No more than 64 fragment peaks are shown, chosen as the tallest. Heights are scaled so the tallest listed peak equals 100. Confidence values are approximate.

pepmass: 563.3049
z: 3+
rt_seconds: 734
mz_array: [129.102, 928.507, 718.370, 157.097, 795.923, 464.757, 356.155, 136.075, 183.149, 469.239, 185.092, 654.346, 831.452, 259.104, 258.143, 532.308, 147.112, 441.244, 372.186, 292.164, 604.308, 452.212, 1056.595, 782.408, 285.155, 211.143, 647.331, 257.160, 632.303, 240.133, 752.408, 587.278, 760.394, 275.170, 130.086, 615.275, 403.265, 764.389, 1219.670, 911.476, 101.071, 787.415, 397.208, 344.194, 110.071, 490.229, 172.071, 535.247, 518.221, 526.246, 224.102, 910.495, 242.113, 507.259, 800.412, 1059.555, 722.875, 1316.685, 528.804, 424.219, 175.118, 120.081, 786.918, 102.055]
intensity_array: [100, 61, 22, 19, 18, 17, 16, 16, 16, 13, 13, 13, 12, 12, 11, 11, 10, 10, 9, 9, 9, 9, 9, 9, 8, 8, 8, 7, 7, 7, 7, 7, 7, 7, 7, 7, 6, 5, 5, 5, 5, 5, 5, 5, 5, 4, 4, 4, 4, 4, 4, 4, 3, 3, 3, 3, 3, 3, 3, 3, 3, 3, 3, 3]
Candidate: PSGNLYKPLADEKQK - 0.99
Explained intensity: 88%; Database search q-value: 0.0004; Precursor neutral mass: 1686.893 Da; Peptide ends: one end was not made by the enzyme
Fragment assignments: y1-H2O (129.102); y8 (928.507); y6 (718.370); a2 (157.097); y14²⁺ (795.923); y8²⁺ (464.757); b4 (356.155); Imm-Y (136.075); int. PL-CO (183.149); b5 (469.239); b2 (185.092); int. PLADEK (654.346); y7 (831.452); int. SGN (259.104); y2-NH3 (258.143); y4 (532.308); y1 (147.112); a5 (441.244); b7-NH3²⁺ (372.186); int. YK (292.164); a6 (604.308); b5-NH3 (452.212); y9 (1056.595); int. GNL (285.155); int. PL (211.143); y5 (647.331); y2-H2O (257.160); b6 (632.303); y13²⁺ (752.408); b7 (760.394); y2 (275.170); y1-NH3 (130.086); b6-NH3 (615.275); y3 (403.265); y10 (1219.670); y8-NH3 (911.476); Imm-Q (101.071); y14-NH3²⁺ (787.415); int. PLAD (397.208); int. GN (172.071); int. PLADE (526.246); b3-H2O (224.102); y8-H2O (910.495); b3 (242.113); y9²⁺ (528.804); y14-H2O²⁺ (786.918); Imm-E (102.055)

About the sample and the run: Enzyme used for proteolysis: trypsin. Instrument | Orbitrap Exploris 480.